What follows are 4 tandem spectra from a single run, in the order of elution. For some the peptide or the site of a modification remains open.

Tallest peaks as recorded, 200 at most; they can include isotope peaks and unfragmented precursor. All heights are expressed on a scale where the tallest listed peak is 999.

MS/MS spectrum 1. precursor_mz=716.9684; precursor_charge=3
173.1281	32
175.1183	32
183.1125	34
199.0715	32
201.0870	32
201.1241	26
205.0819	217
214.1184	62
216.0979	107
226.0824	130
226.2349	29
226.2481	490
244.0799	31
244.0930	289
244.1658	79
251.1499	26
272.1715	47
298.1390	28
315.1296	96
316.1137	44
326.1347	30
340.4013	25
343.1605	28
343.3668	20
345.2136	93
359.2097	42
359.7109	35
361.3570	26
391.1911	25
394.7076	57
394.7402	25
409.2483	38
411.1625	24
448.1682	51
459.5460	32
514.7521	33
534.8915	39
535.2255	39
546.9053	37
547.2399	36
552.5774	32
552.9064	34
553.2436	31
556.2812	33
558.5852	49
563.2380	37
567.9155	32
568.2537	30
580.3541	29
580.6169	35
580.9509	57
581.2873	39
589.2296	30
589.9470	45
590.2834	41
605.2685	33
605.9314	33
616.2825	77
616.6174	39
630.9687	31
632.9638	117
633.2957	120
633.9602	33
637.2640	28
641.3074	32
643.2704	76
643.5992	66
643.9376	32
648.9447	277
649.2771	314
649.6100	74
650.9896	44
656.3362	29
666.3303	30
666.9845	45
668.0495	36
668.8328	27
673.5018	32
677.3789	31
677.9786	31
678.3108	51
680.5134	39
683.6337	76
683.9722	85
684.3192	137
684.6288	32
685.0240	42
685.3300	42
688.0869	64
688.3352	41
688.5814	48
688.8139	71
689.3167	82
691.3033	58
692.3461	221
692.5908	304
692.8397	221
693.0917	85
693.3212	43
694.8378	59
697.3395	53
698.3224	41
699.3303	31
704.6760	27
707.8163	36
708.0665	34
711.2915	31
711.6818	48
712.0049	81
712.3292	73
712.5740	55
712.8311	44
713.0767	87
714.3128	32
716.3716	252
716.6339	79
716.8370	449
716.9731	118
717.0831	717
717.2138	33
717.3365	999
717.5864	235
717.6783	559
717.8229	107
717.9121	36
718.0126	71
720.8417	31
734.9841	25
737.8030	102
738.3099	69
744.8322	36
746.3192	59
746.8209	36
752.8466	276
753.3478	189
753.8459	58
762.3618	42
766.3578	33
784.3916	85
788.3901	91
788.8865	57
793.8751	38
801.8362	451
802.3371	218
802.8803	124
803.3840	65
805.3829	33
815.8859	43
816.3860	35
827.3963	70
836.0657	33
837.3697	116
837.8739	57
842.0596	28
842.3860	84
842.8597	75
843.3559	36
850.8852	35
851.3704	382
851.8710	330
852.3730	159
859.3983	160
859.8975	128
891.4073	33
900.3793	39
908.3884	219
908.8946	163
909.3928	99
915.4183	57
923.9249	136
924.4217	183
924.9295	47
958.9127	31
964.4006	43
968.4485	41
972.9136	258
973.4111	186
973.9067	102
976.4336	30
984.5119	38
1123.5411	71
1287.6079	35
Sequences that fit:
1) KM[Oxidation]ENLRPYS[Phospho]GSDQVNEAD, 0.45
2) KM[Oxidation]ENLRPYSGS[Phospho]DQVNEAD, 0.45
Precursor neutral mass: 2147.883 Da
Annotated peaks under the best match:
205.0819: y2
315.1296: NEA internal
316.1137: y3-H2O
343.1605: DQV internal
394.7076: b6²⁺
448.1682: y4
688.8139: b12-H3PO4²⁺
689.3167: b12-H3PO4²⁺ isotope
711.2915: precursor-NH3³⁺
716.9731: precursor³⁺
737.8030: b12²⁺
738.3099: b12²⁺ isotope
752.8466: b13-H3PO4²⁺
753.3478: b13-H3PO4²⁺ isotope
753.8459: b13-H3PO4²⁺ 2nd isotope
801.8362: b13²⁺
802.3371: b13²⁺ isotope
842.8597: b14-NH3²⁺
843.3559: b14-NH3²⁺ isotope
851.3704: b14²⁺
851.8710: b14²⁺ isotope
852.3730: b14²⁺ 2nd isotope
859.3983: b15-H3PO4²⁺
859.8975: b15-H3PO4²⁺ isotope
908.3884: b15²⁺
908.8946: b15²⁺ isotope
909.3928: b15²⁺ 2nd isotope
923.9249: b16-H3PO4²⁺
924.4217: b16-H3PO4²⁺ isotope
924.9295: b16-H3PO4²⁺ 2nd isotope
964.4006: b16-NH3²⁺
972.9136: b16²⁺
973.4111: b16²⁺ isotope
973.9067: b16²⁺ 2nd isotope

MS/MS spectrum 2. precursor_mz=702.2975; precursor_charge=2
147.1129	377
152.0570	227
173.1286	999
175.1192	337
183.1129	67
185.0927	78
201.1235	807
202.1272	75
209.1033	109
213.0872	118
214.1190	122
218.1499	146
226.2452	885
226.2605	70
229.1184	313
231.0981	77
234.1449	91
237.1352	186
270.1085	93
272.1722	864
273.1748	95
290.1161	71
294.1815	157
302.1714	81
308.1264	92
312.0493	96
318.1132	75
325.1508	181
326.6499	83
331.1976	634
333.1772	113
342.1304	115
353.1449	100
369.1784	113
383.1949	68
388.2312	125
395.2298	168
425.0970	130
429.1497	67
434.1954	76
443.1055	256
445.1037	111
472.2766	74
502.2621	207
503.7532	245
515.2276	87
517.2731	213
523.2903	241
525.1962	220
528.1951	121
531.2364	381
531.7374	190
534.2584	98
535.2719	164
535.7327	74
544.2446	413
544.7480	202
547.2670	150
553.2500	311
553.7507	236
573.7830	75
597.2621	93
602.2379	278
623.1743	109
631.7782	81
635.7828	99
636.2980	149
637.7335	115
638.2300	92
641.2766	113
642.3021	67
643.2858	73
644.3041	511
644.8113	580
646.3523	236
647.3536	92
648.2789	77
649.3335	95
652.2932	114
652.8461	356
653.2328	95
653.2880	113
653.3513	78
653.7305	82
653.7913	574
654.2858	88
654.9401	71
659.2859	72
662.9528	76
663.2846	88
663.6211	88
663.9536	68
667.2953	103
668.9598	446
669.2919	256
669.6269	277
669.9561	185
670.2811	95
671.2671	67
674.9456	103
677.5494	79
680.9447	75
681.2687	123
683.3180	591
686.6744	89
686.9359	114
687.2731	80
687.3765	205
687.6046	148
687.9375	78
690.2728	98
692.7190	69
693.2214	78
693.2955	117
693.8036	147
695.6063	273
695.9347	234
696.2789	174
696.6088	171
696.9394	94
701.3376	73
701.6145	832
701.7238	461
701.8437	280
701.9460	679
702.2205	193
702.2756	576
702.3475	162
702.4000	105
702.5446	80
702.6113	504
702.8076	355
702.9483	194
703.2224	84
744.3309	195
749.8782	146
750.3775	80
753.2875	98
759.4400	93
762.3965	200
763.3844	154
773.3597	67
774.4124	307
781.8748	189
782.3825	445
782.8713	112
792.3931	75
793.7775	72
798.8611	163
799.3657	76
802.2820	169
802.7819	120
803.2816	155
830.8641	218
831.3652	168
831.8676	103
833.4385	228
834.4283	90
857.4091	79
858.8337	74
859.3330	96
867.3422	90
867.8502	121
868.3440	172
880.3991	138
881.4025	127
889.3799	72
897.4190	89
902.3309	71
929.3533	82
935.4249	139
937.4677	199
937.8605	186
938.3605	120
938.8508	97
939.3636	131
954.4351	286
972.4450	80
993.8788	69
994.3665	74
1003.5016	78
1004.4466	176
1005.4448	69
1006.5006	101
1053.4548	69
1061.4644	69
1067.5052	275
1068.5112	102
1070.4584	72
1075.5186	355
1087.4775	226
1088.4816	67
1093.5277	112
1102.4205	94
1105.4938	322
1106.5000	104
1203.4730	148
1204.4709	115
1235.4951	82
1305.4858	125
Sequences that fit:
1) SITS[Phospho]GDNFGNPSK, 0.95
2) SIT[Phospho]SGDNFGNPSK, 0.05
Mass error: +2.7 ppm
Share of listed intensity explained: 16%
Precursor neutral mass: 1402.580 Da
Residues whose order the peaks leave open: S1-I2, G5-N7, G9-N10
Annotated peaks under the best match:
147.1129: y1
173.1286: a2
183.1129: b2-H2O
201.1235: b2
202.1272: b2 isotope
234.1449: y2
302.1714: b3
331.1976: y3
502.2621: y5
553.2500: y11-H3PO4²⁺
553.7507: y11-H3PO4²⁺ isotope
602.2379: y11²⁺
649.3335: y6
693.2955: precursor-H2O²⁺
693.8036: precursor-H2O²⁺ isotope
902.3309: b8
935.4249: y9
1004.4466: y10-H3PO4
1005.4448: y10-H3PO4 isotope
1102.4205: y10
1105.4938: y11-H3PO4
1106.5000: y11-H3PO4 isotope
1203.4730: y11
1204.4709: y11 isotope

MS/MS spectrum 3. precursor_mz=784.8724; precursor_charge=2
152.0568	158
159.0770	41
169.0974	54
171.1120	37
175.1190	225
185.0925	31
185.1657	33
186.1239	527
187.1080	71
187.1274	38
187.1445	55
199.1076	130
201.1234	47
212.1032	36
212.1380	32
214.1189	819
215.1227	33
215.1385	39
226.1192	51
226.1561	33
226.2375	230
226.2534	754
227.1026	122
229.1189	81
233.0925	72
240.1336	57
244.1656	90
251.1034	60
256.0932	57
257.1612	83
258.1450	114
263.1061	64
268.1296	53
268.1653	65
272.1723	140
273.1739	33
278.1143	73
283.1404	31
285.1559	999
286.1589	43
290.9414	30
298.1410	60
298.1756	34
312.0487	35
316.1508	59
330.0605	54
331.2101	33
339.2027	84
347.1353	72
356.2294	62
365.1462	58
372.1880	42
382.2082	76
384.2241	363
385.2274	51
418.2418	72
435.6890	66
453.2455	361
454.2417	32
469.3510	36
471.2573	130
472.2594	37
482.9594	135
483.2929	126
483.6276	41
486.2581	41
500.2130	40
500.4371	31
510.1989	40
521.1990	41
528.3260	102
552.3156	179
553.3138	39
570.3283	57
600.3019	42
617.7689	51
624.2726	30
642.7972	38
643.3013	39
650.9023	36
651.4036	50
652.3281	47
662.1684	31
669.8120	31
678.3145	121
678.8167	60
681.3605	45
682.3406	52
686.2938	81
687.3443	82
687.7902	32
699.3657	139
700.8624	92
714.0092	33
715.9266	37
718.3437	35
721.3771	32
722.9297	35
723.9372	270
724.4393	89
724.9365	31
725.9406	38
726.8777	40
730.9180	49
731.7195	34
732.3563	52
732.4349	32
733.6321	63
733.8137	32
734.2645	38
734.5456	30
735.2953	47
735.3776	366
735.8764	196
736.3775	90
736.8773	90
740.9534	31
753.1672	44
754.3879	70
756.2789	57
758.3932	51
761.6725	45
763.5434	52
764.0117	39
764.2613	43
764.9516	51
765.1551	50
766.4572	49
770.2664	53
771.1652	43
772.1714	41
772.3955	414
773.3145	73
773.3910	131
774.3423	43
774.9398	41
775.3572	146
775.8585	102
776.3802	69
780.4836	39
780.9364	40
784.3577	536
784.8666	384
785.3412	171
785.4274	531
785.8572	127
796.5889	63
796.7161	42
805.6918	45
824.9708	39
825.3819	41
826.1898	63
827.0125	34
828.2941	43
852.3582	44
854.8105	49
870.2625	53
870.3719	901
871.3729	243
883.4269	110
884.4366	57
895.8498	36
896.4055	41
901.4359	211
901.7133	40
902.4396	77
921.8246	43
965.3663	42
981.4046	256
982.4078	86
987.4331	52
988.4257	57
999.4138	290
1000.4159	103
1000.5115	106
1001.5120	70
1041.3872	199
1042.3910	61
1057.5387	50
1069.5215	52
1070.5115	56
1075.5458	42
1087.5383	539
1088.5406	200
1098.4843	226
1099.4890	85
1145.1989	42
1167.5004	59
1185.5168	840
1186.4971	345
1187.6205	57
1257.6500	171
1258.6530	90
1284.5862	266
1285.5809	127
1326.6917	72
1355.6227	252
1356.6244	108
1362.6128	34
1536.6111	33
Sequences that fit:
1) NVAVSVEPTSS[Phospho]SGVR, 0.55
2) NVAVSVEPTS[Phospho]SSGVR, 0.30
3) NVAVSVEPT[Phospho]SSSGVR, 0.10
Precursor neutral mass: 1567.730 Da
Annotated peaks under the best match:
169.0974: VS-H2O internal
171.1120: VA internal
175.1190: y1
186.1239: a2
187.1080: VS internal
187.1274: a2 isotope
199.1076: PT internal
201.1234: VE-CO internal
214.1189: b2
215.1227: b2 isotope
227.1026: EP internal
229.1189: VE internal
240.1336: AVS-H2O internal
257.1612: a3
258.1450: AVS internal
268.1296: b3-NH3
285.1559: b3
286.1589: b3 isotope
298.1410: SVE-H2O internal
316.1508: SVE internal
331.2101: y3
356.2294: a4
384.2241: b4
385.2274: b4 isotope
418.2418: y4
435.6890: y8²⁺
453.2455: b5-H2O
471.2573: b5
472.2594: b5 isotope
500.2130: y9²⁺
552.3156: b6-H2O
553.3138: b6-H2O isotope
570.3283: b6
642.7972: y12²⁺
643.3013: y12²⁺ isotope
678.3145: y13²⁺
678.8167: y13²⁺ isotope
681.3605: b7-H2O
682.3406: b7-NH3
699.3657: b7
772.3955: y8-H3PO4
773.3145: y7
784.8666: precursor²⁺
852.3582: y8-H2O
870.3719: y8
871.3729: y8 isotope
901.4359: y9-H3PO4
902.4396: y9-H3PO4 isotope
981.4046: y9-H2O
982.4078: y9-H2O isotope
999.4138: y9
1000.4159: y9 isotope
1000.5115: y10-H3PO4
1001.5120: y10-H3PO4 isotope
1087.5383: y11-H3PO4
1088.5406: y11-H3PO4 isotope
1098.4843: y10
1099.4890: y10 isotope
1167.5004: y11-H2O
1185.5168: y11
1257.6500: y13-H3PO4
1258.6530: y13-H3PO4 isotope
1284.5862: y12
1285.5809: y12 isotope
1355.6227: y13
1356.6244: y13 isotope

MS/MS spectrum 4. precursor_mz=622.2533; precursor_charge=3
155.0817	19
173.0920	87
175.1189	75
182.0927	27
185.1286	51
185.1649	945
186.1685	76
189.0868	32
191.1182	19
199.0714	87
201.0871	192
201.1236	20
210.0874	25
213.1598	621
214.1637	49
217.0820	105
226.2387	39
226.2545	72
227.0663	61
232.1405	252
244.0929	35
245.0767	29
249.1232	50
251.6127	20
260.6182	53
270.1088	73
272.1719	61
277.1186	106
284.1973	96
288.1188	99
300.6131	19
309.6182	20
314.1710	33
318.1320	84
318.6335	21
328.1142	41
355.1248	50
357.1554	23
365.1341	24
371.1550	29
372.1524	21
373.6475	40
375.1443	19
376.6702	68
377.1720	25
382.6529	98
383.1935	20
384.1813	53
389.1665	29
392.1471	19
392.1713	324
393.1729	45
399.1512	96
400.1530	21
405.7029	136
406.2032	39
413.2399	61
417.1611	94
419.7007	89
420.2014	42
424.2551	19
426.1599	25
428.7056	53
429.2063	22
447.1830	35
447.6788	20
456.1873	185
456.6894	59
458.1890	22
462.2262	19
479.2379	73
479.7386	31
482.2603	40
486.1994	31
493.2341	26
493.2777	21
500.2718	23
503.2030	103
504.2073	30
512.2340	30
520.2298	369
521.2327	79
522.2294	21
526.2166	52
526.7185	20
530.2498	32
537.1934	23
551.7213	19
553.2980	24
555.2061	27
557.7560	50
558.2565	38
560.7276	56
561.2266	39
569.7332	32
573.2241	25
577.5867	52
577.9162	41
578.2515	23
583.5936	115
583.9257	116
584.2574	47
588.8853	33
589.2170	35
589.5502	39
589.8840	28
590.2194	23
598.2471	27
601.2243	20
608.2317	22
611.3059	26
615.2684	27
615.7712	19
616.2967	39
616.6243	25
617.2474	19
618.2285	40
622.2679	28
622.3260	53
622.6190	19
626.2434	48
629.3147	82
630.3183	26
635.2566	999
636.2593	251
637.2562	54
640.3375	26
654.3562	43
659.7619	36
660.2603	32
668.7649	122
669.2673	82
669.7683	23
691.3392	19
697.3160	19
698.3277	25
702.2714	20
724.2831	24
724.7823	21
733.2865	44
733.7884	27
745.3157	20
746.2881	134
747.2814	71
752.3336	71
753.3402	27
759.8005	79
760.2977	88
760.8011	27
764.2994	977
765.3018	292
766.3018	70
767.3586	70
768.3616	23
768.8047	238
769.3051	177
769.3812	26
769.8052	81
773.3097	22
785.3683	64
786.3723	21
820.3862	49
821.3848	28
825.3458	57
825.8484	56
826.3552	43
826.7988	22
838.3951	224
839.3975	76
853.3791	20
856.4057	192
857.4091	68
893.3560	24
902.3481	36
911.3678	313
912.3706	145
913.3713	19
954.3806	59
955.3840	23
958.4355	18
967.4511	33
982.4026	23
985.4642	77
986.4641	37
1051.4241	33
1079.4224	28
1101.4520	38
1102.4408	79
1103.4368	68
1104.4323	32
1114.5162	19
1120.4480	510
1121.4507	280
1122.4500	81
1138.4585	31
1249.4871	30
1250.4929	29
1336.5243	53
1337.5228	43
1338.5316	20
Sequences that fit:
1) VLAESESS[Phospho]AFEDQC[Carbamidomethyl]GR, 0.80
2) VLAESES[Phospho]SAFEDQC[Carbamidomethyl]GR, 0.15
Precursor neutral mass: 1863.738 Da
Annotated peaks under the best match:
173.0920: AE-CO internal
175.1189: y1
185.1286: LA internal
185.1649: a2
186.1685: a2 isotope
189.0868: ES-CO internal
199.0714: ES-H2O internal
201.0871: AE internal
213.1598: b2
214.1637: b2 isotope
217.0820: ES internal
227.0663: ED-H2O internal
232.1405: y2
244.0929: DQ internal
245.0767: ED internal
249.1232: FE-CO internal
260.6182: y4²⁺
270.1088: AES-H2O internal
277.1186: FE internal
284.1973: b3
288.1188: AES internal
309.6182: y5-NH3²⁺
314.1710: LAE internal
318.1320: y5²⁺
318.6335: y5²⁺ isotope
373.6475: y6-H2O²⁺
375.1443: y3-NH3
382.6529: y6²⁺
392.1471: FED internal
392.1713: y3
393.1729: y3 isotope
413.2399: b4
417.1611: AESE internal
447.1830: y7-H2O²⁺
447.6788: y7-NH3²⁺
456.1873: y7²⁺
456.6894: y7²⁺ isotope
482.2603: b5-H2O
500.2718: b5
503.2030: y4-NH3
504.2073: y4-NH3 isotope
520.2298: y4
521.2327: y4 isotope
526.2166: y9-H3PO4²⁺
526.7185: y9-H3PO4²⁺ isotope
569.7332: y10-H3PO4²⁺
611.3059: b6-H2O
617.2474: y5-H2O
618.2285: y5-NH3
629.3147: b6
630.3183: b6 isotope
635.2566: y5
636.2593: y5 isotope
746.2881: y6-H2O
764.2994: y6
765.3018: y6 isotope
766.3018: y6 2nd isotope
785.3683: b8-H3PO4
786.3723: b8-H3PO4 isotope
826.7988: y14²⁺
856.4057: b9-H3PO4
857.4091: b9-H3PO4 isotope
893.3560: y7-H2O
911.3678: y7
912.3706: y7 isotope
913.3713: y7 2nd isotope
954.3806: b9
955.3840: b9 isotope
982.4026: y8
1051.4241: y9-H3PO4
1101.4520: b10
1138.4585: y10-H3PO4

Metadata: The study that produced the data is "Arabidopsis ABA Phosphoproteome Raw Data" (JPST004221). This one is from Arabidopsis thaliana. Sample conditions: strain: Col-0; genotype: wild type; material: shoot; treatment: abscisic acid (ABA); dose: 50 µM; time: 90 min; extract: phosphopeptide enrichment (HAMMOC). The protein sample was treated with trypsin for digestion. Fragment spectra were generated by HCD and measured on Q Exactive.